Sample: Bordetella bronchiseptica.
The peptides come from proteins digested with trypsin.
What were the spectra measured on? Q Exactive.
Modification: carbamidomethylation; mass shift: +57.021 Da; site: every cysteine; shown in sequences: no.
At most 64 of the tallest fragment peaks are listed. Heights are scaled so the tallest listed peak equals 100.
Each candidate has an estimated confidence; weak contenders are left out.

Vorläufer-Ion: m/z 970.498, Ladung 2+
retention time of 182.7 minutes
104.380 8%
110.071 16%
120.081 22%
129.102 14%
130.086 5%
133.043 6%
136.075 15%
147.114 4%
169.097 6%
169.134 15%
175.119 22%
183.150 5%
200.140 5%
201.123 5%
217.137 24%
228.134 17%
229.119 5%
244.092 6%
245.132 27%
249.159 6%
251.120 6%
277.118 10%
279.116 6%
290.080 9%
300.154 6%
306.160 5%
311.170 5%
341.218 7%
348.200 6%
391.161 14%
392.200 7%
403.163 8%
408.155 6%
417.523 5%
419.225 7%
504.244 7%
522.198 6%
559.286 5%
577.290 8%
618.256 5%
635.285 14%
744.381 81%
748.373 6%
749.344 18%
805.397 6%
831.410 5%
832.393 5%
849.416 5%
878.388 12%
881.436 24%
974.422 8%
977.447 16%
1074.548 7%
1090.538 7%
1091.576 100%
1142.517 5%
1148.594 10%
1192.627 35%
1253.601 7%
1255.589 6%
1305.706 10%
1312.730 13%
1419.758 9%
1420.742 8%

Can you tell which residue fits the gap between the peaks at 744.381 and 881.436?
That is a gap of 137.055, so it matches histidine (H) (residue mass 137.059).

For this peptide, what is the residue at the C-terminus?
Arginine (R).

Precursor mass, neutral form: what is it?
Result 1938.981 Da; calc: (m/z − 1.00728) × 2.

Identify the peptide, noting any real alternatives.
IMFENLTPLHPNQVMR (0.99)

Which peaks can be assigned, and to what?
175.119 is y1; 306.160 is y2; 744.381 is y6; 881.436 is y7; 1091.576 is y9; 1192.627 is y10; 1305.706 is y11; 1419.758 is y12; 245.132 is b2; 392.200 is b3; 635.285 is b5; 748.373 is b6; 849.416 is b7; 1074.548 is y9-NH3; 618.256 is b5-NH3; 831.410 is b7-H2O; 832.393 is b7-NH3; 217.137 is a2; 200.140 is int NL-CO; 228.134 is int NL; 244.092 is int EN; 251.120 is int MF-CO; 277.118 is int FE; 279.116 is int MF; 348.200 is int PLH; 391.161 is int FEN; 408.155 is int MFE; 504.244 is int FENL; 522.198 is int MFEN; 110.071 is imm(H); 120.081 is imm(F)

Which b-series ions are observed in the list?
b2, b3, b5, b6 and b7.

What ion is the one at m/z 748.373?
m/z 748.373 is b6: the first 6 residues (IMFENL), charge 1+.

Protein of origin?
Transcription termination factor Rho (rho, A0ABR4RBF0), residues 131 to 146.

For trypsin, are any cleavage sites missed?
No site was missed.